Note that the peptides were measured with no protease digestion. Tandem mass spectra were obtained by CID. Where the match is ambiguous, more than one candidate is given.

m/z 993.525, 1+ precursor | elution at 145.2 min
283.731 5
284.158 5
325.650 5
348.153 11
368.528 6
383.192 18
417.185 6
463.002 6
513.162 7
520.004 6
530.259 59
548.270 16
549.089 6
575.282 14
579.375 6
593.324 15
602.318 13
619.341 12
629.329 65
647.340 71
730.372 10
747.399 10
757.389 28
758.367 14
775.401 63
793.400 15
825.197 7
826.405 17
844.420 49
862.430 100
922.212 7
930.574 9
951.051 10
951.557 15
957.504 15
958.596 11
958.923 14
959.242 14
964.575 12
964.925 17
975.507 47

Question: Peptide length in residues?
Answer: Its length is 9 residues.

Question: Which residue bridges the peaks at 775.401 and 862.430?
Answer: The residue mass of serine (S) is 87.032, which matches the gap of 87.029.

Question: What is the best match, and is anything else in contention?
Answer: SLAEFVQSL
Reliability: 99%

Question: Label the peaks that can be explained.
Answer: 348.153 internal-AEF; 383.192 b4-H2O; 530.259 b5-H2O; 548.270 b5; 593.324 y5; 619.341 a6; 629.329 b6-H2O; 647.340 b6; 747.399 a7; 757.389 b7-H2O; 758.367 b7-NH3; 775.401 b7; 793.400 y7; 844.420 b8-H2O; 862.430 b8; 975.507 prec-H2O